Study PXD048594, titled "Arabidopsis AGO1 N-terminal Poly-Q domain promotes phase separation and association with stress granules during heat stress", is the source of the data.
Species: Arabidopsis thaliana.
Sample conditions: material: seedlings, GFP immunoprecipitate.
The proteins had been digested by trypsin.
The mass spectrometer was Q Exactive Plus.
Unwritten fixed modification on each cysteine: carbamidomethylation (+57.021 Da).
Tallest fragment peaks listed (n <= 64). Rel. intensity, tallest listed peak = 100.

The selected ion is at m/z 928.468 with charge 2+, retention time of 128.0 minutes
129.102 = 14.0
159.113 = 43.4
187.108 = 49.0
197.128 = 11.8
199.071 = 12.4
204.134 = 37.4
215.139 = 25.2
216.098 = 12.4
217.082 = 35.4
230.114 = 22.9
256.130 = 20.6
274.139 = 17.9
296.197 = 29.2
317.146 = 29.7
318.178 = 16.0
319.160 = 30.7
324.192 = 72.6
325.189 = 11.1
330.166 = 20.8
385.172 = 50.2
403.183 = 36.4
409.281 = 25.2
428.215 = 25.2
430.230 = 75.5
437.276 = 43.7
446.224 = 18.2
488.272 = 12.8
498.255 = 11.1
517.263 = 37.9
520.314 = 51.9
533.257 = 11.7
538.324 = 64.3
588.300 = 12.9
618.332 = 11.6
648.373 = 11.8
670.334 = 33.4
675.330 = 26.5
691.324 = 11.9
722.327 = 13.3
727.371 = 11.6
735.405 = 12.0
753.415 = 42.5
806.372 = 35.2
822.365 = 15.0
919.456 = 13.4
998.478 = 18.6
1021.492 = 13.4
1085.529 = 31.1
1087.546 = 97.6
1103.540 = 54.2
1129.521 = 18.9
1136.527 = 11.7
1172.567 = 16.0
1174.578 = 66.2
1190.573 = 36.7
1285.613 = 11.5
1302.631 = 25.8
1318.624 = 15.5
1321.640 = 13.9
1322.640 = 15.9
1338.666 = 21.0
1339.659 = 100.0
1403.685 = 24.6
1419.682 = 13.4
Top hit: GTGLSTPLICSSM[Oxidation]LQFK
Estimated probability: 0.90
Calculated mass: 1854.9220 Da | Explained intensity: 22% | Bond coverage: 5 of 16 | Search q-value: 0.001 | Taxon: Arabidopsis thaliana | Precursor neutral mass: 1854.921 Da | Stretches of unproven order: G1-G3, L4-T6, P7-L8, I9-S11, M13-K17
What each peak is: 1339.66 = y11 | 1087.55 = b11 | 1174.58 = b12 | 517.26 = b6 | 670.33 = y11^2+ | 1129.52 = y9 | 1322.64 = y11-17 | 129.10 = y1-18 | 919.46 = prec-18^2+ | 216.10 = b3